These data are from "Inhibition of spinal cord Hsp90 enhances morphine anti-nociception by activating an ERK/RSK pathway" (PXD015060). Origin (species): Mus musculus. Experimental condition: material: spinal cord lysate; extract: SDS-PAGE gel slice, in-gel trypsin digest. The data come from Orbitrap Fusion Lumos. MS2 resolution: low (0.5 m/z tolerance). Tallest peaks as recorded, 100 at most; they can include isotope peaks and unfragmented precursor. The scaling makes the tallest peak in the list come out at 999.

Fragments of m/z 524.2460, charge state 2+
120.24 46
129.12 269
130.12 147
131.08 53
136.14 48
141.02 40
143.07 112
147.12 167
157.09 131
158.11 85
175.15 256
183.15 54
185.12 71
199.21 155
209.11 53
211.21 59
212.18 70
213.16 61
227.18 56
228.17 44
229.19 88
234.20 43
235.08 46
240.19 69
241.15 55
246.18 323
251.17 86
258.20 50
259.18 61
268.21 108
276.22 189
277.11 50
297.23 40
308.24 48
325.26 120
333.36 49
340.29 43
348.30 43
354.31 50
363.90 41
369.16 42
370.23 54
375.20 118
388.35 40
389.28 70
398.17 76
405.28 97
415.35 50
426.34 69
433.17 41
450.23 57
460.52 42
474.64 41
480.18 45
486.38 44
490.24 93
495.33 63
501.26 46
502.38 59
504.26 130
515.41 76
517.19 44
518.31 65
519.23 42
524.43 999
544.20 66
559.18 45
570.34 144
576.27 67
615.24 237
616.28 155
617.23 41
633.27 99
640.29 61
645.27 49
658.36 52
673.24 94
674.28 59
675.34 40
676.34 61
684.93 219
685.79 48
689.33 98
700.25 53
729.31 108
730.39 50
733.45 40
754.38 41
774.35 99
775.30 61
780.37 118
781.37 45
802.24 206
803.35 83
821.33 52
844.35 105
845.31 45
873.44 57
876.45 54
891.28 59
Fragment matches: 246.18 -> y2+, 175.15 -> y1+, 802.24 -> b6+, 157.09 -> y1-H2O+, 504.26 -> y4+, 375.20 -> y3+, 780.37 -> y6+, 268.21 -> b2+, 633.27 -> y5+, 673.24 -> b5+, 229.19 -> y2-NH3+, 251.17 -> b2-NH3+, 803.35 -> b6+ isotope, 515.41 -> parent-H2O++, 398.17 -> b3-NH3+, 240.19 -> a2+, 544.20 -> b4+, 873.44 -> b7+, 415.35 -> b3+, 120.24 -> immonium F, 781.37 -> y6+ isotope
Sequence: (-18.01)-ERFEEEAR (high, 99%)
Mods: dehydration on the N-terminus
Formula: C44H66N14O16
Explained intensity: 26%
Bond coverage: 6 of 7
Protein: Neurofilament medium polypeptide (Nefm, P08553)
Protein's organism: Mus musculus
Neutral mass: 1046.477 Da
Order taken from the database: E1-R2